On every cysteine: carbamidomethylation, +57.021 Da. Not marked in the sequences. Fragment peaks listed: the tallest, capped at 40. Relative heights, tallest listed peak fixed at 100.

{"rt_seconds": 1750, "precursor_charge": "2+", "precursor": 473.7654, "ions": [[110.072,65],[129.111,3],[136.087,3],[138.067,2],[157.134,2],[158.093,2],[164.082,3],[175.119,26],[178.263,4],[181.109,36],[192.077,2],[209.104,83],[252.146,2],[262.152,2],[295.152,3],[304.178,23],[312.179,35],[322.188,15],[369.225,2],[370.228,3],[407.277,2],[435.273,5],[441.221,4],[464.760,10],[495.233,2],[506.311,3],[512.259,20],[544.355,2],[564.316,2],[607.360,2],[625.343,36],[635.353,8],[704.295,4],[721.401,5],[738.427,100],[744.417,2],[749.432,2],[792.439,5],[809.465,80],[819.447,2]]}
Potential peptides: {"HALLAEHR": "very strong"}
Chemical formula: C41H67N15O11; Explained intensity: 93%; Residues the ladder does not order: none
Assigned peaks: {"imm. H": 110.07, "y1-NH3": 158.09, "y1": 175.12, "a2": 181.11, "b2": 209.10, "y2-NH3": 295.15, "b3-H2O": 304.18, "y2": 312.18, "b3": 322.19, "a4": 407.28, "b4": 435.27, "y3": 441.22, "prec-H2O²⁺": 464.76, "y4-NH3": 495.23, "b5": 506.31, "y4": 512.26, "a6": 607.36, "y5": 625.34, "b6": 635.35, "y6-NH3": 721.40, "y6": 738.43, "y7-NH3": 792.44, "y7": 809.47}

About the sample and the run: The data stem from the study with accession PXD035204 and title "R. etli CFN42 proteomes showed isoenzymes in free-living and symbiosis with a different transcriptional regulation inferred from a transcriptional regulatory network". Organism of origin: Rhizobium etli CFN 42. Experimental condition: strain: CFN42; material: free-living cells; setting: free-living culture; time: 6 h growth; medium: minimal medium with ammonium chloride and succinate. The protease used was trypsin. The instrument in this experiment was LTQ; ions were fragmented by HCD.